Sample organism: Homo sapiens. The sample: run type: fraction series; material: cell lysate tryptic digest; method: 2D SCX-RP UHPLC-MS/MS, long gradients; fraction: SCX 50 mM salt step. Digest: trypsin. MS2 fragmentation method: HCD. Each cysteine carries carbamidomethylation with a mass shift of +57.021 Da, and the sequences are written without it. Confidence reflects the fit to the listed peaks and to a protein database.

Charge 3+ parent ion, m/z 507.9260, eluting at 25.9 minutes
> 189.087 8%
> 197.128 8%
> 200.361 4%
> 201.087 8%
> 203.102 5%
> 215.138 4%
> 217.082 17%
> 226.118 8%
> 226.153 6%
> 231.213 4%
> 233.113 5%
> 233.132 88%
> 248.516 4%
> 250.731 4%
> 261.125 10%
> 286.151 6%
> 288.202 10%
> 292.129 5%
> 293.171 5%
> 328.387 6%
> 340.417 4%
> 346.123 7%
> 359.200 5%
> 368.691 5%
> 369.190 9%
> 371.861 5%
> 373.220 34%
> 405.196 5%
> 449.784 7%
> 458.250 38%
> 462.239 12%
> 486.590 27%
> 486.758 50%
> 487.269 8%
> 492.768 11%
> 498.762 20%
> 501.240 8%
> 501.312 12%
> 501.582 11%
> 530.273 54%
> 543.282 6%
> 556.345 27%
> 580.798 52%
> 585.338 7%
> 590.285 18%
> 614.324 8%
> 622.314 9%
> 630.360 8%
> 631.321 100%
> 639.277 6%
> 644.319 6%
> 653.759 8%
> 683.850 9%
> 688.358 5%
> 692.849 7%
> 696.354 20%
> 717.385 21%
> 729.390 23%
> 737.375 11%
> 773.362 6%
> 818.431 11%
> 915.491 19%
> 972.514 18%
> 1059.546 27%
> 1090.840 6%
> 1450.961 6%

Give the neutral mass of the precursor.
The expression (m/z − 1.00728) × 3 evaluates to 1520.756 Da.

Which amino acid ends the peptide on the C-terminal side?
Arginine (R)

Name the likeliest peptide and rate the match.
M(+15.99)ITTSGPTSEKPTR
Probability: 99%
Also possible: none in contention

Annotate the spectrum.
internal TS = 189.087, b2-CH4SO = 197.128, internal TT = 203.102, internal IT = 215.138, internal SE = 217.082, internal KP = 226.153, a2 = 233.132, b2 = 261.125, y6++ = 359.200, y3 = 373.220, y8++ = 458.250, p-CH4SO+++ = 486.590, y9++ = 486.758, y4 = 501.312, y10++ = 530.273, y11++ = 580.798, y12-H2O++ = 622.314, y5 = 630.360, y12++ = 631.321, y6 = 717.385, y7 = 818.431, y8 = 915.491, y9 = 972.514, y10 = 1059.546

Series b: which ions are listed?
b2.

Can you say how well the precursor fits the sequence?
The calculated m/z equals 507.9241; accordingly, the error equals +3.7 ppm.

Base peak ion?
The peak at m/z 631.321 belongs to y12++, i.e. the last 12 residues (TTSGPTSEKPTR), charge 2+.